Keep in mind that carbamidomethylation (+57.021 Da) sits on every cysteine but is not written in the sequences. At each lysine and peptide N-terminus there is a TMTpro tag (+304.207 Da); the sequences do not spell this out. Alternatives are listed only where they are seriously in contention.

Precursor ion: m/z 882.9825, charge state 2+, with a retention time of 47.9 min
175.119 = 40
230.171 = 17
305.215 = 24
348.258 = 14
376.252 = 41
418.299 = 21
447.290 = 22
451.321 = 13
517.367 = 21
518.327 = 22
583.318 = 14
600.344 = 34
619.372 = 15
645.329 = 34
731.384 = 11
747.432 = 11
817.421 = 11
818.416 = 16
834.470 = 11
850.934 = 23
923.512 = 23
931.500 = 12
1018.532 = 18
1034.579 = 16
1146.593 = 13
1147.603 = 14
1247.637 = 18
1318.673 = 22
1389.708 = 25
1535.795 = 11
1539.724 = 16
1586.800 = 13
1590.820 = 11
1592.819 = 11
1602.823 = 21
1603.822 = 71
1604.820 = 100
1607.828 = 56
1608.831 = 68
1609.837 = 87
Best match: AAATQSLSMPASLGR (high)
Elemental formula: C68[13C]7H130N20[15N]2O24S
Calculated mass: 1763.9525 Da
Mass error: -1.1 ppm
Share of listed intensity explained: 40%
Cleavages seen: 10 of 14
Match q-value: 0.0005
Species: Homo sapiens
Measured neutral mass: 1763.950 Da
Termini: one end was not made by the enzyme
Residues the ladder does not order: P10-G14
What each peak is: 175.119 -> y1; 305.215 -> whole tag; 348.258 -> a1; 376.252 -> b1; 447.290 -> b2; 518.327 -> b3; 583.318 -> y6-NH3; 600.344 -> y6; 619.372 -> b4; 731.384 -> y7; 747.432 -> b5; 818.416 -> y8; 834.470 -> b6; 931.500 -> y9; 1018.532 -> y10; 1034.579 -> b8; 1146.593 -> y11; 1147.603 -> b9-H2O; 1247.637 -> y12; 1318.673 -> y13; 1389.708 -> y14

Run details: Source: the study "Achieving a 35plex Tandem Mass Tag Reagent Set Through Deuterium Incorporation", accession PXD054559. The specimen is from Homo sapiens. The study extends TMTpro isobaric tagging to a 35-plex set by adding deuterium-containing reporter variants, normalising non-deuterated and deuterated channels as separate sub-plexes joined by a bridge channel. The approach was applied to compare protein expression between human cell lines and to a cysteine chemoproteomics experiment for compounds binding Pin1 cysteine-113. Protease used: trypsin. The spectra were recorded with HCD fragmentation.